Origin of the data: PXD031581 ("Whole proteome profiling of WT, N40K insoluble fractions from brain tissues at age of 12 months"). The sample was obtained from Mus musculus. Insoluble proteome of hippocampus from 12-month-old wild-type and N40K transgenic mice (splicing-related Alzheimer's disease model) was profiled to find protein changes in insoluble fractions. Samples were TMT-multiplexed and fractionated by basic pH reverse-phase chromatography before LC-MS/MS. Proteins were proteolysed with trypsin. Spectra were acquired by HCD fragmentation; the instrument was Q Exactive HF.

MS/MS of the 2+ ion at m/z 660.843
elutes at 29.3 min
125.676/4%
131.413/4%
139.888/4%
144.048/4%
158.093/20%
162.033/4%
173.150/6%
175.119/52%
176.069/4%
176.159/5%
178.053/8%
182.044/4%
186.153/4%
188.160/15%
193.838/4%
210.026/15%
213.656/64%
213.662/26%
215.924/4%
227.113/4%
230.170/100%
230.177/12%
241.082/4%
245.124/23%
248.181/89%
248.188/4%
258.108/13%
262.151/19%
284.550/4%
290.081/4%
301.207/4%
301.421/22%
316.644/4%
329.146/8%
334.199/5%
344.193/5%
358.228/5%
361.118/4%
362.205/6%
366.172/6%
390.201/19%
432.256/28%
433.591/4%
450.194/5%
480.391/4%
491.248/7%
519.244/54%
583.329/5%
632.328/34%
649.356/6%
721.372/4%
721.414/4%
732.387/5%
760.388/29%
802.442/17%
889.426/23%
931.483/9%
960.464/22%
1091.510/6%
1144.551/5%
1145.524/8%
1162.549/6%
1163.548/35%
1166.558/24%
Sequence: (+229.16)-C(+57.02)EIQEAVSR
Estimated probability: 99%
Modifications: a TMT 6/10/11-plex tag on the N-terminus and carbamidomethylation on C1; Formula: C51[13C]4H94N15[15N]O19S; Backbone bonds with an ion: 8 of 8; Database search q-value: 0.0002; From protein: Rab GTPase-activating protein 1 (Rabgap1, A2AWA9); Organism: Mus musculus; Observed mass: 1319.671 Da; Residues the ladder does not order: none
Fragment assignments: y1-NH3 (158.093); y1 (175.119); whole tag (230.170); y2-NH3 (245.124); y2 (262.151); int. QEA (329.146); y3-NH3 (344.193); a1 (362.205); b1 (390.201); y4 (432.256); a2 (491.248); b2 (519.244); b3 (632.328); a4 (732.387); b4 (760.388); y7 (802.442); b5 (889.426); y8 (931.483); b6 (960.464)